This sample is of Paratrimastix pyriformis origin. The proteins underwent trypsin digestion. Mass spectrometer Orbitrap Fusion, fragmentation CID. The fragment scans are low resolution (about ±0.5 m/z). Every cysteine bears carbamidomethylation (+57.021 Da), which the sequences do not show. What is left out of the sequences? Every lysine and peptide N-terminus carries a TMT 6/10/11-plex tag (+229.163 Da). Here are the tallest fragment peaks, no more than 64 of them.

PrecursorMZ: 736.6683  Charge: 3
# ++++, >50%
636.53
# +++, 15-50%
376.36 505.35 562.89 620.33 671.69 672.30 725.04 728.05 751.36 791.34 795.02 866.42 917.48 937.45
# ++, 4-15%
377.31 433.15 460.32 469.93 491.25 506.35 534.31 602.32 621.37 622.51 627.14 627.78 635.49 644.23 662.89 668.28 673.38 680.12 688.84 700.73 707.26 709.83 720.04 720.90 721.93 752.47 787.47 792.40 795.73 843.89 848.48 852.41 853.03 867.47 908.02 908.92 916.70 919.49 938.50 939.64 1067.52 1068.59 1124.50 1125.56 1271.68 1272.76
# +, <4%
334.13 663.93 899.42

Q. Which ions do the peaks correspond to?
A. 636.53 (b9^2+), 562.89 (b8^2+), 620.33 (y3), 866.42 (y5), 376.36 (y1), 505.35 (y2), 671.69 (b10^2+), 937.45 (y6), 795.02 (b12^2+), 751.36 (y4), 791.34 (b5), 621.37 (y3 iso1), 867.47 (y5 iso1), 460.32 (b2), 1124.50 (b8), 1271.68 (b9), 1125.56 (b8 iso1), 792.40 (b5 iso1), 852.41 (b13^2+), 908.02 (b14-H2O^2+), 506.35 (y2 iso1), 1067.52 (b7), 602.32 (y3-H2O), 377.31 (y1 iso1), 919.49 (y6-H2O), 1068.59 (b7 iso1), 848.48 (y5-H2O), 644.23 (b4), 752.47 (y4 iso1), 662.89 (b10-H2O^2+)

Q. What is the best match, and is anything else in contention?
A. DDPSFM[+15.9949]EGFADMDEK
Conf.: high

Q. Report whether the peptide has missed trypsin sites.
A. There are none.

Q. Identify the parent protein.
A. Poly polymerase and DNA-ligase zn-finger region family protein (PAPYR_144, A0ABQ8UUZ7), residues 59 to 73.